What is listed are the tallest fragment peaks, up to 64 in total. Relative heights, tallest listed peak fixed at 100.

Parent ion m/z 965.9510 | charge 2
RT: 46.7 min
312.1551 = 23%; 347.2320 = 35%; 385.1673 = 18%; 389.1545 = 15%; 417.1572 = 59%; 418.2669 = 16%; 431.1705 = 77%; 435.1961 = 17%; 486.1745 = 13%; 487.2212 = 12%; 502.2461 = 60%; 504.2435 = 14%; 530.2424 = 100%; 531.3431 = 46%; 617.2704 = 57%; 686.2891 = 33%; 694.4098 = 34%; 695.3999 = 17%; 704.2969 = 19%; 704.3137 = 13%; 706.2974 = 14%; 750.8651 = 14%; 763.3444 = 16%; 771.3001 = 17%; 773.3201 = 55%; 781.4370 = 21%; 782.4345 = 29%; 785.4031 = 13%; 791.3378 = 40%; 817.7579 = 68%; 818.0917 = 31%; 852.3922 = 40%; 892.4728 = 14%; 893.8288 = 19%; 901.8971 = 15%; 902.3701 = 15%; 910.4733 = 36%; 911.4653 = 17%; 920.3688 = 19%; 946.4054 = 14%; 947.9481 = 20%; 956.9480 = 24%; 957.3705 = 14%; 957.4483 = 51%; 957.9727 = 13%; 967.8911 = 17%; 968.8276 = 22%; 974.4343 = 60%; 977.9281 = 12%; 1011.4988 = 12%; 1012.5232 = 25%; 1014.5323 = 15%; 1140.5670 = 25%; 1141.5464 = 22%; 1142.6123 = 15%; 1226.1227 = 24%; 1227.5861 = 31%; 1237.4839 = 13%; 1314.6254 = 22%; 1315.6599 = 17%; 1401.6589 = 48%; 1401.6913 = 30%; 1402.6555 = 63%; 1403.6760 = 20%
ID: LDSDVSSSETESYLASLK
ID confidence: firm
Competing matches: nothing close
Modifications: none; Molecular formula: C81H131N19O35; Calculated monoisotopic mass: 1929.9055 Da; Error: -9.3 ppm; Explained intensity: 57%; Bond coverage: 12 of 17; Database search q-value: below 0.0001; Measured neutral mass: 1929.887 Da
Ion assignments: 347.2320 is y3, 417.1572 is int(DSDV), 418.2669 is y4, 431.1705 is b4, 502.2461 is a5, 530.2424 is b5, 531.3431 is y5, 617.2704 is b6, 686.2891 is b7-H2O, 694.4098 is y6, 704.3137 is b7, 750.8651 is y14++, 773.3201 is b8-H2O, 781.4370 is y7, 791.3378 is b8, 892.4728 is y8-H2O, 902.3701 is b9-H2O, 910.4733 is y8, 920.3688 is b9, 956.9480 is precursor-H2O++, 957.4483 is precursor-NH3++, 1140.5670 is y10, 1227.5861 is y11, 1237.4839 is b12, 1314.6254 is y12, 1401.6589 is y13, 1402.6555 is y13 isotope

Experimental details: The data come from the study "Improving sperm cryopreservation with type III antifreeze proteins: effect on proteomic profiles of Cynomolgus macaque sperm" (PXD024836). Experimental condition: organism: Macaca fascicularis; material: sperm. The digest was prepared with trypsin. Instrument | timsTOF Pro.